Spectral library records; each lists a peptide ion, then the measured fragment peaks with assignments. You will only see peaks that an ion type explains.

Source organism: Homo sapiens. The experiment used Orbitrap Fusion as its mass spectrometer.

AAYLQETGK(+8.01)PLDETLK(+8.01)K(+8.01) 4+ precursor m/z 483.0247
1253.747 4 (y11)
959.576 46 (y8)
941.573 3 (y8-H2O)
862.521 6 (y7)
812.474 5 (y14++)
755.930 10 (y13++)
749.432 8 (y6)
747.421 19 (y13-NH3++)
746.923 7 (y13-H2O++)
692.403 7 (y12++ isotope)
691.905 7 (y12++)
683.399 7 (y12-H2O++ isotope)
682.899 6 (y12-H2O++)
669.351 3 (internal PLDETL)
634.411 7 (y5)
627.381 10 (y11++)
576.857 4 (y10++)
505.369 7 (y4)
480.292 12 (y8++)
404.322 4 (y3)
326.171 5 (internal PLD)
306.145 8 (b3)
295.187 5 (internal TGK(+8.01))
291.236 9 (y2)
277.156 5 (internal YL)
273.226 4 (y2-H2O)
258.109 4 (internal QE)
249.160 36 (internal YL-CO)
242.150 9 (internal LQ)
235.107 4 (internal AY)
207.112 16 (internal AY-CO)
194.138 20 (internal GK(+8.01))
155.127 9 (y1)
143.081 12 (b2)
137.116 67 (y1-H2O)
136.075 100 (Y immonium)
Match probability: 99%

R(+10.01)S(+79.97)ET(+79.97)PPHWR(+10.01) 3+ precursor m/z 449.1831
702.370 8 (y5)
605.317 100 (y4)
546.194 27 (b4-H3PO4)
518.250 3 (internal PPHW)
508.265 42 (y3)
416.523 14 (p-H3PO4+++)
393.206 6 (y6-H3PO4++)
371.206 30 (y2)
365.180 15 (b3-H3PO4)
351.688 27 (y5++)
334.115 3 (b2)
303.162 17 (y4++)
254.636 10 (y3++)
236.137 5 (b2-H3PO4)
235.118 6 (internal PH)
195.112 3 (internal PP)
185.126 14 (y1)
Match probability: 99%

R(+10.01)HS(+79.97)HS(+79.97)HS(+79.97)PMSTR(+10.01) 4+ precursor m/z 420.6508
601.292 20 (y5)
510.249 8 (b4-H3PO4)
504.240 33 (y4)
491.152 11 (b7-H3PO4++)
373.201 100 (y3)
355.191 8 (y3-H2O)
304.172 27 (b2)
301.149 16 (y5++)
286.172 9 (y2)
185.125 34 (y1)
152.589 16 (b2++)
Match probability: 99%

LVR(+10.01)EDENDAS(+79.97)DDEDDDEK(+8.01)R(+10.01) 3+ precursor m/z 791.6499
1351.568 6 (b12-H3PO4)
1294.516 7 (y11-H3PO4)
1236.531 6 (b11-H3PO4)
1223.478 6 (y10-H3PO4)
1154.456 4 (y9)
1052.488 7 (b9)
1039.430 20 (y8)
1021.420 4 (y8-H2O)
981.451 45 (b8)
964.429 4 (b8-NH3)
924.402 18 (y7)
906.390 11 (y7-H2O)
866.425 21 (b7)
795.360 32 (y6)
777.348 5 (y6-H2O)
758.991 100 (p-H3PO4+++)
752.381 21 (b6)
705.276 6 (y12-H3PO4++)
680.333 20 (y5)
676.284 8 (b12-H3PO4++)
647.761 19 (y11-H3PO4++)
623.337 18 (b5)
612.241 8 (y10-H3PO4++)
577.731 5 (y9++)
565.303 14 (y4)
520.218 11 (y8++)
491.229 13 (b8++)
462.704 7 (y7++)
453.699 10 (y7-H2O++)
450.278 14 (y3)
433.714 4 (b7++)
398.183 7 (y6++)
379.268 5 (b3)
340.669 7 (y5++)
321.235 22 (y2)
245.076 4 (internal ED)
213.158 4 (b2)
185.164 13 (a2)
185.126 18 (y1)
Match probability: 99%

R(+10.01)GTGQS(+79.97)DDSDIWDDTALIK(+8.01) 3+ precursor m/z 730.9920
1222.458 21 (b11)
1197.617 4 (y10)
1124.482 24 (b11-H3PO4)
1109.375 67 (b10)
1091.364 11 (b10-H2O)
1082.595 8 (y9)
1011.398 88 (b10-H3PO4)
969.511 100 (y8)
907.318 9 (b8)
896.373 6 (b9-H3PO4)
809.343 14 (b8-H3PO4)
792.297 5 (b7)
783.433 68 (y7)
694.314 8 (b7-H3PO4)
668.408 24 (y6)
655.785 6 (b12-H3PO4++)
579.287 7 (b6-H3PO4)
553.381 13 (y5)
510.267 12 (b5)
506.204 12 (b10-H3PO4++)
476.747 23 (y8-NH3++)
452.332 7 (y4)
448.690 8 (b9-H3PO4++)
431.174 4 (internal DSDI)
405.174 18 (b8-H3PO4++)
403.146 13 (internal DDTA)
401.204 5 (internal DTAL)
382.208 7 (b4)
381.296 11 (y3)
347.662 4 (b7-H3PO4++)
325.186 4 (b3)
268.211 14 (y2)
224.138 5 (b2)
159.092 56 (W immonium)
155.127 15 (y1)
137.116 5 (y1-H2O)
Match probability: 99%